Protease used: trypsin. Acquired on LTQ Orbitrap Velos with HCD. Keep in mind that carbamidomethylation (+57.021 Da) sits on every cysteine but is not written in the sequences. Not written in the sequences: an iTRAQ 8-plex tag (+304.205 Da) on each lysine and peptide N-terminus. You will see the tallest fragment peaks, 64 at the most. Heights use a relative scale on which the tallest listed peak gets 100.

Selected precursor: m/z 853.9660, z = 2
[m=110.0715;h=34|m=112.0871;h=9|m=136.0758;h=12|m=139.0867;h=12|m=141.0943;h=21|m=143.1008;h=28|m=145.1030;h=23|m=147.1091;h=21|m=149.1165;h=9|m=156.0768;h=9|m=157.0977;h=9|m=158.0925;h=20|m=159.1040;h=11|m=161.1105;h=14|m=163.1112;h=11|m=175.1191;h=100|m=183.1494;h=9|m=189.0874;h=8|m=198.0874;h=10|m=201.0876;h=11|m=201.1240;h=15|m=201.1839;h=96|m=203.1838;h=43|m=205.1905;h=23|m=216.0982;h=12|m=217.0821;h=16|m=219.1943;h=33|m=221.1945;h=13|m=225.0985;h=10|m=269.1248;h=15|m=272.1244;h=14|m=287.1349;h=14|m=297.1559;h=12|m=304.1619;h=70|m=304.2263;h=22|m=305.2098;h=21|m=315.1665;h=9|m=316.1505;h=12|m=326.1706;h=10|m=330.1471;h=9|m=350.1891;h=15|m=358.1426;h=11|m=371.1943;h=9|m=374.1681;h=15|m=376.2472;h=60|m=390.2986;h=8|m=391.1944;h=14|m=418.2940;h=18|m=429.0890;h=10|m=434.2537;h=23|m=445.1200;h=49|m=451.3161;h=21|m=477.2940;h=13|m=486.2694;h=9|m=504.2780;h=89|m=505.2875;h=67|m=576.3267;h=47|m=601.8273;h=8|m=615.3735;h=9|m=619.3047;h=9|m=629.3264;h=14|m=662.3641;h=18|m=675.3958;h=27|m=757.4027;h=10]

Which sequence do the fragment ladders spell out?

The precursor is at m/z 853.9660, its charge is 2+, and its neutral mass is 1705.917 Da.

y series, read from the C-terminus, starting from water plus a proton (19.018):
y1 175.1191: +156.1013 = R
y2 304.1619: +129.0428 = E
y3 391.1944: +87.0325 = S
y4 504.2780: +113.0836 = L/I
y5 619.3047: +115.0267 = D
Mass difference, last y ion to MH+: 1087.62 = unidentified residues

b ladder, starting at 1.007 for a proton, read from the N-terminus:
b1 376.2472: +375.2399 = A with the terminal +304.21
b2 505.2875: +129.0403 = E
b3 576.3267: +71.0392 = A
b4 675.3958: +99.0691 = V

Between the cleavages of b 675.3958 and y 619.3047, by the precursor mass: 413.23 = unidentified residues

Result: AEAV<413.23>DLSER, incomplete where a mass is shown. Mass does not tell L from I, so L stands for either.

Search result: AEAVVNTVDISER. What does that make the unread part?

The gap of 413.23 is VNTV, calculated 413.227.
Its calculated mass is 1705.915 Da, and the precursor gives 1705.917.

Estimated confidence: 99%
Interpreted peaks:
R-NH3 immonium 112.0871
y1-NH3 158.0925
y1 175.1191
y2-NH3 287.1349
int VNT-H2O 297.1559
y2 304.1619
cleaved tag 305.2098
int VNT 315.1665
int TVD 316.1505
y3-NH3 374.1681
b1 376.2472
y3 391.1944
a2 477.2940
y4-H2O 486.2694
y4 504.2780
b2 505.2875
b3 576.3267
y11^2+ 601.8273
y5 619.3047
b4 675.3958